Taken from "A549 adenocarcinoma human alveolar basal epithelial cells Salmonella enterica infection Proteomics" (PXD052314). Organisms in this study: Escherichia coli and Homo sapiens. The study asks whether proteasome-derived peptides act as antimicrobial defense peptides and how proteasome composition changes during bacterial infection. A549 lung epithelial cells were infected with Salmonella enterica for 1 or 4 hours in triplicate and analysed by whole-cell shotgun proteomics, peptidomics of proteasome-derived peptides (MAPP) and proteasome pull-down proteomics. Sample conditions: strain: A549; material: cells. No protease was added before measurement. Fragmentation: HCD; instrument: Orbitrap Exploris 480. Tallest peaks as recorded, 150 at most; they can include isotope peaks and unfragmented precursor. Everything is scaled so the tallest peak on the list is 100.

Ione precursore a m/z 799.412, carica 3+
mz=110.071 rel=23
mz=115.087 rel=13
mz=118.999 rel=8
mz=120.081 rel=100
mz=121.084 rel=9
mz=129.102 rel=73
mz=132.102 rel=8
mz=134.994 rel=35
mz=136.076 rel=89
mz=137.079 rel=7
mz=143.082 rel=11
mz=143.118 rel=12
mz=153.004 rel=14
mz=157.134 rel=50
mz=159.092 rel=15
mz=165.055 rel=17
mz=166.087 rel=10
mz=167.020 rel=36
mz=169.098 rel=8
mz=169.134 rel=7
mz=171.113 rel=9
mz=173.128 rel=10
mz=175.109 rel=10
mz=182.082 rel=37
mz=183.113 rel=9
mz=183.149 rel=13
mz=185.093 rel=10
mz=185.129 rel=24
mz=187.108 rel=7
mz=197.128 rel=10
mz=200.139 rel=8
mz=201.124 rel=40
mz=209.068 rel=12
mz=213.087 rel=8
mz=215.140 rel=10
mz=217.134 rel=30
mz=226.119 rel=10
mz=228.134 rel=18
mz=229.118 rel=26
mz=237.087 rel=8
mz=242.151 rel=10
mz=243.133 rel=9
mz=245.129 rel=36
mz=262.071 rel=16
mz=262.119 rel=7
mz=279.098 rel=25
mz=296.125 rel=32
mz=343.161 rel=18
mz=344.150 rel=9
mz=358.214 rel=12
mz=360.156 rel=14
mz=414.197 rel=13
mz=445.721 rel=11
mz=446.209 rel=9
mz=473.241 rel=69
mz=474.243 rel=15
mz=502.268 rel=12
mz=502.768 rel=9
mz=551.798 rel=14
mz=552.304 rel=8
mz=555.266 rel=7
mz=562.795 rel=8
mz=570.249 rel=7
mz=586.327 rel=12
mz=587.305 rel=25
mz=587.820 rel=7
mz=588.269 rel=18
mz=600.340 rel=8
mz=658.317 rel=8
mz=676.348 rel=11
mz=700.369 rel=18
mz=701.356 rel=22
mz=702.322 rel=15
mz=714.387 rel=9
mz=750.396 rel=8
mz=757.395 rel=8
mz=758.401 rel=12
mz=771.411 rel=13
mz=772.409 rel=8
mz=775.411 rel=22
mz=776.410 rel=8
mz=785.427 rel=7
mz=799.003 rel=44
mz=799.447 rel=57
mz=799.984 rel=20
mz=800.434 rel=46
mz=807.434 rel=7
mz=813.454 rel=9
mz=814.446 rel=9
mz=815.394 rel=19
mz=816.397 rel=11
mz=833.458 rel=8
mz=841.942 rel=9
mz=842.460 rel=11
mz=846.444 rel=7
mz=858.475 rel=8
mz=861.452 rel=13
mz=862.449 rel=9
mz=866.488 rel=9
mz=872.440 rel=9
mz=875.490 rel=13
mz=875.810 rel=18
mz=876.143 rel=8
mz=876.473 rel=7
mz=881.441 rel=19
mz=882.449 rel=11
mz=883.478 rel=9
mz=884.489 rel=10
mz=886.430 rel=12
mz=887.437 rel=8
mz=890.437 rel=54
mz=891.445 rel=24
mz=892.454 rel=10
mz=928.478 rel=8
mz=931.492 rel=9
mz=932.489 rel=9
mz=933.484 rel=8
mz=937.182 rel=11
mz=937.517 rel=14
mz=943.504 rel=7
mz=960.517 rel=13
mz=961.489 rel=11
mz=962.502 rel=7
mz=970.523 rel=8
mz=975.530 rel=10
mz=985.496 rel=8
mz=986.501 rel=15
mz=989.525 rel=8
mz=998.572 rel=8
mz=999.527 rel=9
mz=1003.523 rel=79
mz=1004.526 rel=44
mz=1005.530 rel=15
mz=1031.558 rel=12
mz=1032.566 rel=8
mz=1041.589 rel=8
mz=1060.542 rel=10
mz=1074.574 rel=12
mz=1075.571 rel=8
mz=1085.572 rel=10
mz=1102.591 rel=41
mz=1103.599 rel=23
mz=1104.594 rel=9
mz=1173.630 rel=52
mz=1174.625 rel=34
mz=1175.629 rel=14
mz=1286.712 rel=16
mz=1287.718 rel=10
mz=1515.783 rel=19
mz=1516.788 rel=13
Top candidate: AAFNSGKVDIVAINDPFIDLNY
Confidence: firm
Modified residues: none | Molecular formula: C110H166N26O34 | Calculated monoisotopic mass: 2395.2060 Da | Share of listed intensity explained: 45% | Cleavages seen: 11 of 21 | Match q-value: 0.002 | From protein: Glyceraldehyde-3-phosphate dehydrogenase (GAPDH, P04406) | Location: 21-42 | Protein's organism: Homo sapiens | Observed mass: 2395.214 Da | Order not shown by the fragments: F3-K7, N14-D15, P16-L20
Fragment assignments: y(1) +Y = 182.082, y(2) +N = 296.125, y(7) = 881.441, b(2) +AA = 143.082, b(7) = 676.348, b(8) +V = 775.411, b(9) +D = 890.437, b(9)²⁺ = 445.721, b(10) +I = 1003.523, b(10)²⁺ = 502.268, b(11) +V = 1102.591, b(11)²⁺ = 551.798, b(12) +A = 1173.630, b(13) +I = 1286.712, b(15) +ND = 1515.783, b(15)²⁺ = 758.401, y(2)-NH3 = 279.098, b(8)-H2O = 757.395, b(10)-NH3 = 986.501, b(11)-NH3 = 1085.572, b(18)-NH3²⁺ = 928.478, a(2) = 115.087, a(9) = 862.449, a(10) = 975.530, internal IND = 343.161, internal PFI = 358.214, internal DPF = 360.156, internal AIND = 414.197, internal DPFI = 473.241, internal PFIDL = 586.327, internal PFIDLN = 700.369, imm F = 120.081, imm Y = 136.076, imm F M+1 = 121.084, imm Y M+1 = 137.079, internal DPFI M+1 = 474.243, b(10)²⁺ M+1 = 502.768, b(11)²⁺ M+1 = 552.304, b(8) M+1 = 776.410, y(7) M+1 = 882.449, b(9) M+1 = 891.445, b(9) M+2 = 892.454, b(10) M+1 = 1004.526, b(10) M+2 = 1005.530, b(11) M+1 = 1103.599, b(11) M+2 = 1104.594, b(12) M+1 = 1174.625, b(12) M+2 = 1175.629, b(13) M+1 = 1287.718, b(15) M+1 = 1516.788